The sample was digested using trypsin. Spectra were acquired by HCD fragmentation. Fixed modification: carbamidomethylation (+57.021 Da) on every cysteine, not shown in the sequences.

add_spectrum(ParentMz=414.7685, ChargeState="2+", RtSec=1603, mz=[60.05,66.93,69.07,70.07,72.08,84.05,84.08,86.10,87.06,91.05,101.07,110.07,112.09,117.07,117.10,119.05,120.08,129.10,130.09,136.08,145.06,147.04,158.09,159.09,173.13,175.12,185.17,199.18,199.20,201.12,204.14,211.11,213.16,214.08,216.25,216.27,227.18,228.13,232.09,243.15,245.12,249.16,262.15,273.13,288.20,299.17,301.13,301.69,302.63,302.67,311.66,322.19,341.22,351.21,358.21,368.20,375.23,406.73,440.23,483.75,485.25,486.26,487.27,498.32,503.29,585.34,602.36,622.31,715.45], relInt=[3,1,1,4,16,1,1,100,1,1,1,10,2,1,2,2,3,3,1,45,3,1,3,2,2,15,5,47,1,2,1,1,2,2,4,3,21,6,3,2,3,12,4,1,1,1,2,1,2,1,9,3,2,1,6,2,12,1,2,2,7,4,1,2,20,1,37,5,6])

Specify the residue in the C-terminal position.
R (arginine).

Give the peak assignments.
175.12,y1 +R
262.15,y2 +S
375.23,y3 +L
503.29,y4 +Q
602.36,y5 +V
301.69,y5^2+
715.45,y6 +L
227.18,b2 +LL
158.09,y1-NH3
245.12,y2-NH3
358.21,y3-NH3
243.15,y4-H2O^2+
585.34,y5-NH3
199.18,a2
173.13,internal-LS-CO
185.17,internal-LV-CO
201.12,internal-LS
213.16,internal-LV
228.13,internal-VQ
341.22,internal-LVQ
60.05,immonium S
72.08,immonium V
84.05,immonium Q-NH3
86.10,immonium L/I
101.07,immonium Q
112.09,immonium R-NH3

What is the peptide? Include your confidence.
LLVQLSR
How sure: firm, 99%